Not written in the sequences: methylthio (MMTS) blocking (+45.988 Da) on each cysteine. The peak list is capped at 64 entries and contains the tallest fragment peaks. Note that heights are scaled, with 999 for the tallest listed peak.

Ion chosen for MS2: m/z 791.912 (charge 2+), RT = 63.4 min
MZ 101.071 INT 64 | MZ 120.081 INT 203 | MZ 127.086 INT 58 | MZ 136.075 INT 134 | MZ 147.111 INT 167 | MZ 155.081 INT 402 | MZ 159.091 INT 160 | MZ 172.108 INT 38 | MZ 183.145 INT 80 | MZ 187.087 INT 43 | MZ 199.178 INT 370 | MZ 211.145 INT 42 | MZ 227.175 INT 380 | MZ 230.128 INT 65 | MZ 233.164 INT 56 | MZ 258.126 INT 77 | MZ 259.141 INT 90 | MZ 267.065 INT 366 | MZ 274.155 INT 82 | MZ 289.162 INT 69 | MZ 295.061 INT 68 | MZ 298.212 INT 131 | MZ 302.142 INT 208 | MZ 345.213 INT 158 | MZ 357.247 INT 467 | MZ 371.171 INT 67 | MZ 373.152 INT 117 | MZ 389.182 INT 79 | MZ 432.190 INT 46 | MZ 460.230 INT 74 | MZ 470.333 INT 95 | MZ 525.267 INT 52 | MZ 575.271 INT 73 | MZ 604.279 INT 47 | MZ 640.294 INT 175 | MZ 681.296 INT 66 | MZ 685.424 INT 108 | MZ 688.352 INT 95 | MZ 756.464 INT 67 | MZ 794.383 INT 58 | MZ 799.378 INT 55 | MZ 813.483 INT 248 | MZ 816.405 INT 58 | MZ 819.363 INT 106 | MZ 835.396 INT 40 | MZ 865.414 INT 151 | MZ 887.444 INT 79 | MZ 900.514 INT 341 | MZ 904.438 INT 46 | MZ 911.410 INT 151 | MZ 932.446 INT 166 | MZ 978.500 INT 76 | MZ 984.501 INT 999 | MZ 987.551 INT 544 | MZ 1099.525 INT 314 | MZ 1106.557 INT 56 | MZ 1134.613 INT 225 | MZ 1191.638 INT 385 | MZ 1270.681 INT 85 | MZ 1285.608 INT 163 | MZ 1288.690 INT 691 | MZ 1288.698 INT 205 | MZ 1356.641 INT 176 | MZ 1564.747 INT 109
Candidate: LLAWDPAQLN[+0.9840]DPTK
Estimated confidence: high, 95%
Alternative assignments: -
PTMs: deamidation on N10
Chemical formula: C72H111N17O23
Explained intensity: 36%
Source protein: Zona pellucida sperm-binding protein 3-like (ZP3, A0AAD8D2L1)
Neutral mass: 1581.809 Da
Explained peaks: y1+ (147.11) | y3+ (345.21) | y5+ (575.27) | y6+ (688.35) | y7+ (816.41) | y8+ (887.44) | y9+ (984.50) | y10+ (1099.53) | y11+ (1285.61) | y12+ (1356.64) | b2+ (227.18) | b3+ (298.21) | y7-NH3+ (799.38) | b10-NH3+ (1106.56) | a2+ (199.18) | int AWD (373.15) | int PAQLN[+0.9840] (525.27) | int PAQLN[+0.9840]D (640.29) | imm(Q) (101.07) | imm(W) (159.09)

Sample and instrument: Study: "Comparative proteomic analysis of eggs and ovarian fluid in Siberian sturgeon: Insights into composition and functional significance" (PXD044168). The sample originates from Acipenser baerii. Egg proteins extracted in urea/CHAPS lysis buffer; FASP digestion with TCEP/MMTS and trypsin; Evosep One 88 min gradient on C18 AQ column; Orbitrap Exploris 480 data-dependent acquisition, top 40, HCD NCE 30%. For digestion, trypsin was used. Spectrometer: Orbitrap Exploris 480.